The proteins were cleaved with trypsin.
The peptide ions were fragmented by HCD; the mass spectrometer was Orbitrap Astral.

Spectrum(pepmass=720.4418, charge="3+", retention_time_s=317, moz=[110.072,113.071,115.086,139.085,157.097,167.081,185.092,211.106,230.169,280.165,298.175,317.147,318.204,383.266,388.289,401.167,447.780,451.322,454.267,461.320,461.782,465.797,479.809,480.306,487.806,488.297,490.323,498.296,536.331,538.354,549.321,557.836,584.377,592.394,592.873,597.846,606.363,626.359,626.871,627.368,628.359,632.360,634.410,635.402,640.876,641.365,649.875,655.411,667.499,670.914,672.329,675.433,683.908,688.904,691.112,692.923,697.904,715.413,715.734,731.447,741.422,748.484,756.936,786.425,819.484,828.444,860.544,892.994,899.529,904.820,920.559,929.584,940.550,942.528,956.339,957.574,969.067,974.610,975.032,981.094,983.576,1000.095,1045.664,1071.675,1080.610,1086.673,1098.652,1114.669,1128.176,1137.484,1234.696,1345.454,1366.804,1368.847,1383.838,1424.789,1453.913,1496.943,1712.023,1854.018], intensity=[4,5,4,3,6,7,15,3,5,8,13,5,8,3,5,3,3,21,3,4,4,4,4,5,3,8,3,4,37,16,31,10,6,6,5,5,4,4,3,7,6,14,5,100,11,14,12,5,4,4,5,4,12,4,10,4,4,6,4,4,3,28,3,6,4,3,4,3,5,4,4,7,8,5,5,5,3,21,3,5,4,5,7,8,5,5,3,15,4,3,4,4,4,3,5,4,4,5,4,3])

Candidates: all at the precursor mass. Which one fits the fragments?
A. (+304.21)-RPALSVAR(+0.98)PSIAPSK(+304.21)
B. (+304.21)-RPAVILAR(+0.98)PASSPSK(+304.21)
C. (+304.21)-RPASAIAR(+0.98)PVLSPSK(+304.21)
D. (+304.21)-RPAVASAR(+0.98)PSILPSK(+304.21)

It's D: (+304.21)-RPAVASAR(+0.98)PSILPSK(+304.21).

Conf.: 85%
Peak annotations:
m/z 157.10: internal PS-CO
m/z 167.08: internal PS-H2O
m/z 185.09: internal PS
m/z 280.17: internal PSI-H2O
m/z 298.18: internal PSI
m/z 318.20: y3++
m/z 451.32: y1
m/z 461.32: b1
m/z 465.80: y6-H2O++
m/z 538.35: y2
m/z 549.32: b8-NH3++
m/z 557.84: b8++
m/z 592.87: y8-H2O++
m/z 597.85: b9-NH3++
m/z 606.36: b9++
m/z 635.40: y3
m/z 640.88: b10-H2O++
m/z 641.37: b10-NH3++
m/z 649.88: b10++
m/z 697.90: b11-NH3++
m/z 748.48: y4
m/z 929.58: a7
m/z 940.55: b7-NH3
m/z 957.57: b7
m/z 1045.66: y7
m/z 1086.67: a8
m/z 1114.67: b8